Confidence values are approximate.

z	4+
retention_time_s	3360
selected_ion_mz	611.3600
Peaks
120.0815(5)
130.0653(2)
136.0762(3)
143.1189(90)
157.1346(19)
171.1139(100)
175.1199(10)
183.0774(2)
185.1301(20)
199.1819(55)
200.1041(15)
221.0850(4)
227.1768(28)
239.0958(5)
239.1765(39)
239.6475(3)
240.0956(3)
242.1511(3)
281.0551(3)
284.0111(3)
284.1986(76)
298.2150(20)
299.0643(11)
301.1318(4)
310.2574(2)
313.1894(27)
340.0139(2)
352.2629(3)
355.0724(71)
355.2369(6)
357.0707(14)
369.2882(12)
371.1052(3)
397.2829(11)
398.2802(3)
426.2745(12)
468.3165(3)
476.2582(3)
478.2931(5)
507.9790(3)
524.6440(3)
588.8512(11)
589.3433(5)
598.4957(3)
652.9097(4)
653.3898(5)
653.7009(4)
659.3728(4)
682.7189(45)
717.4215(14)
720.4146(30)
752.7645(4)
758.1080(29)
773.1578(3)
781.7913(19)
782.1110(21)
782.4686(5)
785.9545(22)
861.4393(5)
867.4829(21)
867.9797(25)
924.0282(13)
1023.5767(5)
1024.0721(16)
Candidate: VAILAQLYHEKPLVFLERFR [99%]
Matched intensity: 72%; Protein: Coiled-coil domain-containing protein 97 (CCDC97, Q96F63); Position in protein: 93-112; Organism: Homo sapiens; Order taken from the database: L7-Y8, P12-V14, L16-E17, R18-F19
Peak identities:
120.0815 → immonium F
136.0762 → immonium Y
143.1189 → a(2)
157.1346 → AI-CO internal
171.1139 → b(2)
175.1199 → y(1)
185.1301 → AI internal
199.1819 → IL-CO internal
200.1041 → AQ internal
227.1768 → IL internal
239.6475 → y(3)²⁺
242.1511 → QL internal
284.1986 → b(3)
298.2150 → AIL internal
301.1318 → YH internal
313.1894 → LAQ internal
369.2882 → a(4)
397.2829 → b(4)
426.2745 → ILAQ internal
468.3165 → b(5)
478.2931 → y(3)
588.8512 → y(9)²⁺
652.9097 → y(10)²⁺
682.7189 → y(16)³⁺
717.4215 → y(11)²⁺
720.4146 → y(5)
758.1080 → y(18)³⁺
781.7913 → y(19)³⁺
785.9545 → y(12)²⁺
867.4829 → y(6)
924.0282 → y(14)²⁺
1023.5767 → y(16)²⁺

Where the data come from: This sample is of Homo sapiens origin. The peptides result from digestion with trypsin. Ions fragmented via HCD.